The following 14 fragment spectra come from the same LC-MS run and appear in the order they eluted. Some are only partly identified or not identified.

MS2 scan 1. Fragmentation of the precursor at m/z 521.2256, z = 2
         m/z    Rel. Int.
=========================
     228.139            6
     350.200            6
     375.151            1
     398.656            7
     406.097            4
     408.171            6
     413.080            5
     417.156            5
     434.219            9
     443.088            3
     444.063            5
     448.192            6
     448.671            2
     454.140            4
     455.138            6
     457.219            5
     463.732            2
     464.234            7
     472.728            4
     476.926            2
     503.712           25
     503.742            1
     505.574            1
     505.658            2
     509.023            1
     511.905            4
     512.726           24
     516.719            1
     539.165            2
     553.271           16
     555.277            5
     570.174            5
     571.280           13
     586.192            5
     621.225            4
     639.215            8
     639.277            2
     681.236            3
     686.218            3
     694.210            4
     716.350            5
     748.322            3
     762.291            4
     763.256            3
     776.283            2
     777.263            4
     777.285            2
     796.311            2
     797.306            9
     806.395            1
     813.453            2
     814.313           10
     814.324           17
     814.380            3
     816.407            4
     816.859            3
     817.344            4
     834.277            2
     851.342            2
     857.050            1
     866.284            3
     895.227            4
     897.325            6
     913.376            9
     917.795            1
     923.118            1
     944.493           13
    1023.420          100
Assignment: QVY[Phospho]DAHTK (99%)
Molecular formula: C42H65N12O17P
Matched intensity: 21%
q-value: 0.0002
Observed mass: 1040.437 Da
Labelled peaks: {"228.14": "b(2)", "398.66": "y(6)-H2O 2+", "448.19": "y(7)-H2O 2+", "454.14": "b(3)-NH3", "553.27": "y(5)-H2O", "571.28": "y(5)", "586.19": "b(4)", "639.22": "b(5)-H2O", "776.28": "b(6)-H2O", "777.26": "b(6)-NH3", "796.31": "y(6)-H2O", "814.31": "y(6)", "913.38": "y(7)"}

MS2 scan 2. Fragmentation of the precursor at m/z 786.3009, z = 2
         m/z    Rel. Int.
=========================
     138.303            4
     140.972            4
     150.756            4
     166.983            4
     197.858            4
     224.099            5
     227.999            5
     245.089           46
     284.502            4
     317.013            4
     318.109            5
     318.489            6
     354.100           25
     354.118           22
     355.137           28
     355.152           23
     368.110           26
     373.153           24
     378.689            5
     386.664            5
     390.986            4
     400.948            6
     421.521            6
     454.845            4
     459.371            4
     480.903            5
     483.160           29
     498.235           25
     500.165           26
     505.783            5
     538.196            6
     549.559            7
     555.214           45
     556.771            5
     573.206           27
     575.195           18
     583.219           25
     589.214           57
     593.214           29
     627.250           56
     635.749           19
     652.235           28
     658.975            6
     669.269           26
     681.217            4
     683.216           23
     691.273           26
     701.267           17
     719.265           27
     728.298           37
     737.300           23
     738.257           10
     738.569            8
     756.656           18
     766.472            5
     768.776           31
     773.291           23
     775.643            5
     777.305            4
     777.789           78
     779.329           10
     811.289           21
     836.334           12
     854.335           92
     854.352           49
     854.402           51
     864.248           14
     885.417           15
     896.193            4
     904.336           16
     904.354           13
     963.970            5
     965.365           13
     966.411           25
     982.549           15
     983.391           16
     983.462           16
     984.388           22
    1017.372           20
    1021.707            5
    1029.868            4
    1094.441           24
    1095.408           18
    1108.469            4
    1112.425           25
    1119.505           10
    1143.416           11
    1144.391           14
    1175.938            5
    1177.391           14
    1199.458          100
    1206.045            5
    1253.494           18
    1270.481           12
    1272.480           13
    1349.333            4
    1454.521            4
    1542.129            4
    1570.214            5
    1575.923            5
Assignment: GDEASEEGQNGSS[Phospho]PK (95%); GDEASEEGQNGS[Phospho]SPK (5%)
Positional isomers that this scan does not fully resolve.
Molecular formula: C57H91N18O32P
Matched intensity: 37%
Observed mass: 1570.587 Da
Labelled peaks for the first candidate: {"378.69": "y(8)-H3PO4 2+", "538.20": "y(5)-NH3", "555.21": "y(5)", "589.21": "b(6)", "635.75": "y(12) 2+", "652.24": "y(6)-NH3", "669.27": "y(6)", "691.27": "y(13)-H2O 2+", "737.30": "precursor-H3PO4 2+", "777.31": "precursor-H2O 2+", "777.79": "precursor-NH3 2+", "836.33": "y(8)-H2O", "854.34": "y(8)", "885.42": "y(9)-H3PO4", "965.37": "y(9)-H2O", "983.39": "y(9)", "1017.37": "b(10)", "1095.41": "y(10)-NH3", "1112.43": "y(10)", "1143.42": "b(12)-H2O", "1144.39": "b(12)-NH3", "1199.46": "y(11)", "1270.48": "y(12)"}

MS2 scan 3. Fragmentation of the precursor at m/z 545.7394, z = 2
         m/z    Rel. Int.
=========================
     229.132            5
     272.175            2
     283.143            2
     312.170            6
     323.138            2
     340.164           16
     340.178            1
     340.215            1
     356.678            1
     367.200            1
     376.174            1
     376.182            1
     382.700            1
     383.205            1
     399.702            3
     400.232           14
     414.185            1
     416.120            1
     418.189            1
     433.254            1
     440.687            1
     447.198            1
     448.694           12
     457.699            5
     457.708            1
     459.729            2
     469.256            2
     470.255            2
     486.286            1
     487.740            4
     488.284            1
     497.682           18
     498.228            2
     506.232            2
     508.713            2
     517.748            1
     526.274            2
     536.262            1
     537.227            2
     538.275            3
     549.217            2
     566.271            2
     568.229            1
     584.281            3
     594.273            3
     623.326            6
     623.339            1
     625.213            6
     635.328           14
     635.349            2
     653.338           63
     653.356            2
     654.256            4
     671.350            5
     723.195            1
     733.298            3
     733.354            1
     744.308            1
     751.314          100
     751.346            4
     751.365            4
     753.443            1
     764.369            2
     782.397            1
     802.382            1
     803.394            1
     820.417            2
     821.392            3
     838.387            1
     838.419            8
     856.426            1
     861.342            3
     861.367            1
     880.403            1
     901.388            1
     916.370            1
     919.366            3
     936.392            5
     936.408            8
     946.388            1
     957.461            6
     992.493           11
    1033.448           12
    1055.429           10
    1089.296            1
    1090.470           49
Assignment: GPGQPSS[Phospho]PQR (95%)
Molecular formula: C41H68N15O18P
Matched intensity: 60%
Observed mass: 1089.464 Da
Labelled peaks: {"283.14": "internal PGQ", "323.14": "b(4)-NH3", "340.16": "b(4)", "383.21": "y(3)-NH3", "400.23": "y(3)", "469.26": "y(4)-H3PO4", "506.23": "b(6)-H2O", "508.71": "y(9)-NH3 2+", "537.23": "precursor-NH3 2+", "549.22": "y(4)-H2O", "653.34": "y(6)-H3PO4", "654.26": "y(5)", "733.30": "y(6)-H2O", "751.31": "y(6)", "838.42": "y(8)-H3PO4", "861.37": "y(7)-H2O", "916.37": "b(9)", "919.37": "y(8)-NH3", "936.39": "y(8)", "1033.45": "y(9)", "1090.47": "precursor"}

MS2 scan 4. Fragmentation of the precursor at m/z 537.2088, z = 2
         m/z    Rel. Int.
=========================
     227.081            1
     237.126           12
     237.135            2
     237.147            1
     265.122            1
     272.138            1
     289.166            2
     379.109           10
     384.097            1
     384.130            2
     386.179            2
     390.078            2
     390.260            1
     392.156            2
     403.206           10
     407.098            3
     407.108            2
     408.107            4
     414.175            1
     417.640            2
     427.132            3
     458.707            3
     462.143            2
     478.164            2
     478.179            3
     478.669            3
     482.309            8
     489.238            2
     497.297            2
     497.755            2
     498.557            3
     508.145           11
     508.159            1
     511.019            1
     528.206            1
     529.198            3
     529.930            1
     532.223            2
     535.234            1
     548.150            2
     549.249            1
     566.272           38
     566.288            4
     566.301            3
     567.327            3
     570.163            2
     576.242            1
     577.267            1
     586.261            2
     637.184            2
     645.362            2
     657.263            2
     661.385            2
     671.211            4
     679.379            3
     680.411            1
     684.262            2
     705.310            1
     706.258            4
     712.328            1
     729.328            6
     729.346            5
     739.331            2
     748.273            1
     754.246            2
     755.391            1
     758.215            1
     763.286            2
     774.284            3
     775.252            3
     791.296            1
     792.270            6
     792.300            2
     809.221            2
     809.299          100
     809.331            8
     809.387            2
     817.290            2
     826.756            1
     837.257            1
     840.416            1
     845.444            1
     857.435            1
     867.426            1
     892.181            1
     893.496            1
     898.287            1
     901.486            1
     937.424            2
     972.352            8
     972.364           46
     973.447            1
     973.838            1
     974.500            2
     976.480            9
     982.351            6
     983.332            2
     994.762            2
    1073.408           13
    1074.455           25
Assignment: TYY[Phospho]YNNR (99%)
Molecular formula: C45H61N12O17P
Matched intensity: 53%
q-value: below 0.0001
Observed mass: 1072.403 Da
Labelled peaks: {"237.13": "a(2)", "265.12": "b(2)", "272.14": "y(2)-NH3", "289.17": "y(2)", "386.18": "y(3)-NH3", "392.16": "internal YNN", "403.21": "y(3)", "478.16": "y(6)-NH3 2+", "508.15": "b(3)", "528.21": "precursor-H2O 2+", "549.25": "y(4)-NH3", "566.27": "y(4)", "570.16": "internal YY[Phospho]Y", "671.21": "b(4)", "792.27": "y(5)-NH3", "809.30": "y(5)", "972.36": "y(6)", "1073.41": "precursor"}

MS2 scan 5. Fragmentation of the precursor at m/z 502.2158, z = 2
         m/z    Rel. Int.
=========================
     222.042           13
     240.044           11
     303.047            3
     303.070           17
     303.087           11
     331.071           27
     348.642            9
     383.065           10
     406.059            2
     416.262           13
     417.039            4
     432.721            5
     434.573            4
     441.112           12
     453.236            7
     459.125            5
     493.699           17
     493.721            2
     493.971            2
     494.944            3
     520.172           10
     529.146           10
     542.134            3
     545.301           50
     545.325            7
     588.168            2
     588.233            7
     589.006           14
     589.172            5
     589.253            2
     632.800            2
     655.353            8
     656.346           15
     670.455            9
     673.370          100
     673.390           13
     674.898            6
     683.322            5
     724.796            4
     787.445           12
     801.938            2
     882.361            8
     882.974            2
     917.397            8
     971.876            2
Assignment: SY[Phospho]QEGLAR (90%)
Molecular formula: C39H63N12O17P
Matched intensity: 57%
Observed mass: 1002.417 Da
Labelled peaks: {"303.07": "a(2)", "331.07": "b(2)", "416.26": "y(4)", "441.11": "b(3)-H2O", "453.24": "precursor-H3PO4 2+", "459.13": "b(3)", "493.70": "precursor-NH3 2+", "545.30": "y(5)", "588.17": "b(4)", "655.35": "y(6)-H2O", "656.35": "y(6)-NH3", "673.37": "y(6)"}

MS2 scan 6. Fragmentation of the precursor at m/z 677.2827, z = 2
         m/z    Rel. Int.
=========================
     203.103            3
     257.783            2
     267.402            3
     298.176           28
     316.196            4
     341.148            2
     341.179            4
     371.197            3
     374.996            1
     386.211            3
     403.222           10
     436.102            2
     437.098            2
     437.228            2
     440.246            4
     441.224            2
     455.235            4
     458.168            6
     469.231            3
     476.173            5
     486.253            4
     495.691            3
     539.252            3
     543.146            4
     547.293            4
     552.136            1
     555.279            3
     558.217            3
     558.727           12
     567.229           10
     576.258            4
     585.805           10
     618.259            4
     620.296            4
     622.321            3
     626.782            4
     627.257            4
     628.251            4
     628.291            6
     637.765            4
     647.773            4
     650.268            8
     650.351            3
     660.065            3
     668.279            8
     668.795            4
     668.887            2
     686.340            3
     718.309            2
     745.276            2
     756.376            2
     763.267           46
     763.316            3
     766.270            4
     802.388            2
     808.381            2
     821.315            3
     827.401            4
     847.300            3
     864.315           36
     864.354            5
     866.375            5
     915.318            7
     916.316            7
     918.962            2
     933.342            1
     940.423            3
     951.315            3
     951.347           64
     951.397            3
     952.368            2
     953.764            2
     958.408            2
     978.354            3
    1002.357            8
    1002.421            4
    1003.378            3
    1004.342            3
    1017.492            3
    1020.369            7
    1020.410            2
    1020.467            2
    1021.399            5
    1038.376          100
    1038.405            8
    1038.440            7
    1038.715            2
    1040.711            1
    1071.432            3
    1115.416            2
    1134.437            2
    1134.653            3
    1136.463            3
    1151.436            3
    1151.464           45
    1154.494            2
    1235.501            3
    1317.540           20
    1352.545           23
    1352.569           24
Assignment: TTISSTSEY[Phospho]ER (99%)
Molecular formula: C52H85N14O26P
Matched intensity: 51%
Observed mass: 1352.551 Da
Labelled peaks: {"203.10": "b(2)", "298.18": "b(3)-H2O", "403.22": "b(4)", "476.17": "y(7) 2+", "567.23": "y(9)-H2O 2+", "628.29": "precursor-H3PO4 2+", "668.28": "precursor-H2O 2+", "763.27": "y(5)", "864.32": "y(6)", "933.34": "y(7)-H2O", "951.35": "y(7)", "1020.37": "y(8)-H2O", "1038.38": "y(8)", "1134.44": "y(9)-NH3", "1151.46": "y(9)"}

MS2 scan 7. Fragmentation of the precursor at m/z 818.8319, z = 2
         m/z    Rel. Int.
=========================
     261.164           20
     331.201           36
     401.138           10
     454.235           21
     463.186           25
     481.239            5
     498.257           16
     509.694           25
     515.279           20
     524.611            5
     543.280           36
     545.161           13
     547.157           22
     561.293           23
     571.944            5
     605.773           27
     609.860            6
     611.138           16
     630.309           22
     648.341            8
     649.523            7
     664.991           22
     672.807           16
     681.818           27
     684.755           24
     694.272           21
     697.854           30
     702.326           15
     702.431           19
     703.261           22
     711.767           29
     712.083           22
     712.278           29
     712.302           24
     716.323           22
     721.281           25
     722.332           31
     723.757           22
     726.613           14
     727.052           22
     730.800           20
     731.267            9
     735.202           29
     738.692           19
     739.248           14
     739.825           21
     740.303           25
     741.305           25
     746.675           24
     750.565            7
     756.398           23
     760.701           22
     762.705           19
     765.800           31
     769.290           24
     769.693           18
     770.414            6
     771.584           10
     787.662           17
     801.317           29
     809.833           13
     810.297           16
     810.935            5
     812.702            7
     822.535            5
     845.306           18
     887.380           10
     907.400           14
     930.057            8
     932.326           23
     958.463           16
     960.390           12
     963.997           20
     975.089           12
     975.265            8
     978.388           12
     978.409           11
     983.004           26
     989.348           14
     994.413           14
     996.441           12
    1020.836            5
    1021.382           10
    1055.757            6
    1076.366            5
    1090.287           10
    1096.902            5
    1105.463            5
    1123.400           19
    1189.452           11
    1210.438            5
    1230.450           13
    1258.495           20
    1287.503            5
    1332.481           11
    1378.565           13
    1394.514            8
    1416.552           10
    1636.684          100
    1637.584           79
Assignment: ASTTSLSGSDS[Phospho]ETEGK (45%); ASTTSLSGSDSET[Phospho]EGK (40%); something unlisted (15%)
Positional isomers that this scan does not fully resolve.
Observed mass: 1635.649 Da
Labelled peaks for the first candidate: {"543.28": "b(6)-H2O", "561.29": "b(6)", "630.31": "b(7)-H2O", "730.80": "y(14)-H2O 2+", "809.83": "precursor-H2O 2+", "845.31": "y(7)", "907.40": "b(10)", "932.33": "y(8)", "978.41": "y(10)-H3PO4", "989.35": "y(9)", "1076.37": "y(10)", "1105.46": "b(12)-H3PO4", "1189.45": "y(11)", "1258.50": "y(12)-H2O"}

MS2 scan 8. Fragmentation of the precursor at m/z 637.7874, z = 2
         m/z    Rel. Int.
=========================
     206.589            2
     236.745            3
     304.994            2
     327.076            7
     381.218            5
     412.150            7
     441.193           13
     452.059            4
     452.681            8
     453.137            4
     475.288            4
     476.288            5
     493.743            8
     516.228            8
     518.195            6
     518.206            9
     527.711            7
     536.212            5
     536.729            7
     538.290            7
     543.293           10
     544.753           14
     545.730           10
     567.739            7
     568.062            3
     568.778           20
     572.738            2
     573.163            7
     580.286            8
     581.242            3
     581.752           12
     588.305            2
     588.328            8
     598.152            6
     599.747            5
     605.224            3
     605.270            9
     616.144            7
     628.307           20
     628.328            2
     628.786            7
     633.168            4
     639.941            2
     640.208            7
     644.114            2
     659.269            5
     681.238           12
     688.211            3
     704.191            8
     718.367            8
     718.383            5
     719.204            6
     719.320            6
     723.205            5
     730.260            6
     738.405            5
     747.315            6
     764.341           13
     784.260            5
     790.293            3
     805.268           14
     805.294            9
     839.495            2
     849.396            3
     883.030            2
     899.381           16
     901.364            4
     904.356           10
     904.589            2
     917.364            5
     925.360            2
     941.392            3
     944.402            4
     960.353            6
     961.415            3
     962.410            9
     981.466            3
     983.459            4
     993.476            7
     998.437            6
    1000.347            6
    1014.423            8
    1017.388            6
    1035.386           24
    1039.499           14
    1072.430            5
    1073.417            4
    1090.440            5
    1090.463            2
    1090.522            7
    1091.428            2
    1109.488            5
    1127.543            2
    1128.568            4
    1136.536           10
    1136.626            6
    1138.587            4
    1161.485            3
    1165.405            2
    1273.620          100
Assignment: LAEY[Phospho]ENLTNK (90%)
Molecular formula: C52H84N13O22P
Matched intensity: 10%
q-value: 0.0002
Observed mass: 1273.560 Da
Labelled peaks: {"475.29": "y(4)", "536.73": "y(8)-H2O 2+", "545.73": "y(8) 2+", "572.74": "y(9)-NH3 2+", "581.24": "y(9) 2+", "628.79": "precursor-H2O 2+", "718.37": "y(6)", "961.42": "y(7)", "1014.42": "b(8)", "1072.43": "y(8)-H2O", "1073.42": "y(8)-NH3", "1090.44": "y(8)", "1161.49": "y(9)"}

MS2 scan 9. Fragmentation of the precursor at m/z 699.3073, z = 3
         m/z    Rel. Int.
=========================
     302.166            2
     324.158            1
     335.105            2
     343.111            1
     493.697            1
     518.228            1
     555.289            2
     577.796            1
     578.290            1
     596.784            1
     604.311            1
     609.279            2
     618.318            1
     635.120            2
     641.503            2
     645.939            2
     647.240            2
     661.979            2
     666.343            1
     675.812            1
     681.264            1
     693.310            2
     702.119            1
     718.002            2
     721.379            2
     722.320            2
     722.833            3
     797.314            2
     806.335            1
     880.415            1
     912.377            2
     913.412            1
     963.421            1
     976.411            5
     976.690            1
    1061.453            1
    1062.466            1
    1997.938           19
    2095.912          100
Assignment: SRIES[Phospho]PERTDVY[Phospho]VEQK (50%); SRIES[Phospho]PERT[Phospho]DVYVEQK (15%); S[Phospho]RIESPERTDVY[Phospho]VEQK (15%); S[Phospho]RIESPERT[Phospho]DVYVEQK (10%)
Positional isomers that this scan does not fully resolve.
Observed mass: 2094.900 Da
Labelled peaks for the first candidate: {"518.23": "b(8) 2+", "555.29": "b(5)-H3PO4", "609.28": "y(9) 2+", "675.81": "b(11) 2+", "693.31": "precursor-H2O 3+", "722.32": "y(11) 2+", "797.31": "b(12) 2+", "1061.45": "y(8)"}

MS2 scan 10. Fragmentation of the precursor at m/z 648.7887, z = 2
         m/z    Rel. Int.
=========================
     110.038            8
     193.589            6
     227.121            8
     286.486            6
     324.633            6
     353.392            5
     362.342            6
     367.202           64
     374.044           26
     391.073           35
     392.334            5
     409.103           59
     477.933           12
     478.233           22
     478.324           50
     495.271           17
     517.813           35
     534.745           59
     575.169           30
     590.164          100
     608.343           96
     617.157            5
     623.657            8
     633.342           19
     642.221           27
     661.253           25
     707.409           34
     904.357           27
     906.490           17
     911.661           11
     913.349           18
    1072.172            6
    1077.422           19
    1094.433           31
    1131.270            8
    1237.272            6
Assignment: Y[Phospho]M[Oxidation]QAVIQYGK (90%)
Molecular formula: C55H86N13O19PS
Matched intensity: 42%
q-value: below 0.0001
Observed mass: 1295.563 Da
Labelled peaks: {"367.20": "y(3)", "391.07": "b(2)", "478.23": "y(4)-NH3", "590.16": "b(4)", "608.34": "y(5)", "707.41": "y(6)", "906.49": "y(8)", "913.35": "b(7)-NH3"}

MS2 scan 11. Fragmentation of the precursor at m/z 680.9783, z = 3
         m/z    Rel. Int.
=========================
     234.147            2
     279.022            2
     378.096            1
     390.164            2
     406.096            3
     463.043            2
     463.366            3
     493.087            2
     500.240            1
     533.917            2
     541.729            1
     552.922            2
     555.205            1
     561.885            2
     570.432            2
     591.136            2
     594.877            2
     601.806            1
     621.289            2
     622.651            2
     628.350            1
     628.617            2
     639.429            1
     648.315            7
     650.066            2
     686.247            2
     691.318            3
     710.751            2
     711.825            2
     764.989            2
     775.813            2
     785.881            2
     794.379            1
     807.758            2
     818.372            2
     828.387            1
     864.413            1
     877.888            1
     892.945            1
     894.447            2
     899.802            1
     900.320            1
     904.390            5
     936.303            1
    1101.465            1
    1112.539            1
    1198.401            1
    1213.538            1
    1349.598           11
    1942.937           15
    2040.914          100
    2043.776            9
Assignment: SAKS[Phospho]EESLTSLHAVDGDSK (60%); SAKSEESLTS[Phospho]LHAVDGDSK (10%); SAKSEES[Phospho]LTSLHAVDGDSK (10%); SAKSEESLT[Phospho]SLHAVDGDSK (5%); something unlisted (15%)
Positional isomers that this scan does not fully resolve.
Observed mass: 2039.913 Da
Labelled peaks for the first candidate: {"234.15": "y(2)", "541.73": "b(10)-H2O 2+", "648.32": "precursor-H3PO4 3+", "691.32": "y(7)", "785.88": "y(15)-NH3 2+", "794.38": "y(15) 2+", "818.37": "b(15) 2+", "828.39": "y(8)", "877.89": "y(16) 2+", "892.95": "y(17)-H3PO4 2+", "904.39": "b(17) 2+", "1112.54": "y(11)-NH3", "1213.54": "b(11)", "2040.91": "precursor"}

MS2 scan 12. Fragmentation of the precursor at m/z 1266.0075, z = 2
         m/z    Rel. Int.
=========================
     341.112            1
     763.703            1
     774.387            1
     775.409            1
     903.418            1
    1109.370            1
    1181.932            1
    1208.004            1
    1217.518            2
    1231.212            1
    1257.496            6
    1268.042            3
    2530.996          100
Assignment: EKEDNSS[Phospho]EEEEEIEPFPEER (30%); EKEDNS[Phospho]SEEEEEIEPFPEER (30%); something unlisted (40%)
Positional isomers that this scan does not fully resolve.
Observed mass: 2530.000 Da
Labelled peaks for the first candidate: {"774.39": "y(6)", "903.42": "y(7)", "1257.50": "precursor-NH3 2+", "2531.00": "precursor"}

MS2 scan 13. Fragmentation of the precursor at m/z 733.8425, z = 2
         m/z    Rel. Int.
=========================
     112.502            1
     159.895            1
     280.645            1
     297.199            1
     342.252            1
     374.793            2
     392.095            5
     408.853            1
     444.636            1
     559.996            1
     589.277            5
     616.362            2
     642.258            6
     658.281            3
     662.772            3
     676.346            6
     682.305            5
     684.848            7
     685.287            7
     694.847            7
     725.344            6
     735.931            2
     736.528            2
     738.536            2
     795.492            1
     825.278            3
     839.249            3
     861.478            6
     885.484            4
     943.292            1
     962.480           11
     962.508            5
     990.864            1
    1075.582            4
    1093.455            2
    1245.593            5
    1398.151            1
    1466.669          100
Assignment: S[Phospho]HSITNMEIGGLK (80%); SHS[Phospho]ITNMEIGGLK (5%)
Positional isomers that this scan does not fully resolve.
Observed mass: 1465.670 Da
Labelled peaks for the first candidate: {"392.10": "b(3)", "616.36": "y(6)", "684.85": "precursor-H3PO4 2+", "962.51": "y(9)", "1075.58": "y(10)", "1093.46": "b(9)", "1466.67": "precursor"}

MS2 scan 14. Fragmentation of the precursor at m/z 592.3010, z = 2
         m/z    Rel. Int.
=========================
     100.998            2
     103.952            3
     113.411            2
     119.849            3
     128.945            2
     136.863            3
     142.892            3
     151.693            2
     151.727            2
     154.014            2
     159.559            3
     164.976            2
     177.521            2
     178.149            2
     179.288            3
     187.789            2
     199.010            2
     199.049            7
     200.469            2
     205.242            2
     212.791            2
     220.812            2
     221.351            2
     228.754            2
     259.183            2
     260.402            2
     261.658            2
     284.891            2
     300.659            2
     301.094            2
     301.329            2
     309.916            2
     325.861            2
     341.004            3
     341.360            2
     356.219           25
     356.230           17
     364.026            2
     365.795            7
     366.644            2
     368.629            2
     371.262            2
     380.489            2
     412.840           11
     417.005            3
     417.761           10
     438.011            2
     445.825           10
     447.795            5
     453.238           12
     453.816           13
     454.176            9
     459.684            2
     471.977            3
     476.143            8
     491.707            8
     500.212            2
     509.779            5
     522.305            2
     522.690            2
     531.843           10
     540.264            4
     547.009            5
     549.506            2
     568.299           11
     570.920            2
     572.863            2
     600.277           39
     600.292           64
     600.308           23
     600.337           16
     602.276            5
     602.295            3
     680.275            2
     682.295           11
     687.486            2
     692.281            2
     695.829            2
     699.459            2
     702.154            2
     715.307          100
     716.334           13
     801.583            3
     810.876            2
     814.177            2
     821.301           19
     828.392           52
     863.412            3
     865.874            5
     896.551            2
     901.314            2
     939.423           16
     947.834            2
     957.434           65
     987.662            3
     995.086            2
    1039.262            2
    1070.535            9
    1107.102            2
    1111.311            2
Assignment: LLEIDPY[Phospho]LK (60%); something unlisted (40%)
Observed mass: 1182.587 Da
Labelled peaks: {"356.22": "b(3)", "454.18": "internal PY[Phospho]L", "600.28": "y(4)", "715.31": "y(5)", "828.39": "y(6)", "939.42": "y(7)-H2O", "957.43": "y(7)"}

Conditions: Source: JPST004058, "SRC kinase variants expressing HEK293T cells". The sample was obtained from Homo sapiens. Experimental condition: strain: HEK293T; material: cell lysate; extract: TiO2 phosphopeptide enrichment. Peptides were generated by digestion with trypsin.